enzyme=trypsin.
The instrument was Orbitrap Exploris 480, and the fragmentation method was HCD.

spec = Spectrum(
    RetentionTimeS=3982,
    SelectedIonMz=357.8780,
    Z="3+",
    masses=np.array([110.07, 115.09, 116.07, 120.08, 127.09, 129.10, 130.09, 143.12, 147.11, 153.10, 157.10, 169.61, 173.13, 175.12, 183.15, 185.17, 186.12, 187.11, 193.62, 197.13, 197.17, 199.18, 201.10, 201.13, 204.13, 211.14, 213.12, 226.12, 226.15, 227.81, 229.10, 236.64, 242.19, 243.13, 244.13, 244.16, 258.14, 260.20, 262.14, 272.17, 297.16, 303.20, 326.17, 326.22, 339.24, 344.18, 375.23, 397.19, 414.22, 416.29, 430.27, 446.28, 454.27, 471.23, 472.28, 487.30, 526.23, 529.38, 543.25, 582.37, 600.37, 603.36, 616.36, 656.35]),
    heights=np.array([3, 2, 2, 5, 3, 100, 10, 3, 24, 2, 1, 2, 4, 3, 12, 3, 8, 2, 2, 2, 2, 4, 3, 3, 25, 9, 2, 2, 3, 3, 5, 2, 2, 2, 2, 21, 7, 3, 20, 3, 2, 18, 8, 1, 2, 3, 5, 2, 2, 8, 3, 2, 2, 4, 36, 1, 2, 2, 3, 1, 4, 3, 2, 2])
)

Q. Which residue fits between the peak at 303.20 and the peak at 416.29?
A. The step is 113.09; leucine or isoleucine (L/I) has residue mass 113.08 and matches it.

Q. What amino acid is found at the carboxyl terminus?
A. K, lysine.

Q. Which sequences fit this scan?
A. GKPMELIVGK, near certain, 99%

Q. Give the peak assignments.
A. y1 at 147.11, y2 at 204.13, y3 at 303.20, y4 at 416.29, y5 at 529.38, b2 at 186.12, b4 at 414.22, b6 at 656.35, y1-H2O at 129.10, y1-NH3 at 130.09, y2-NH3 at 187.11, b4-NH3 at 397.19, b5-NH3 at 526.23, internal PMEL at 471.23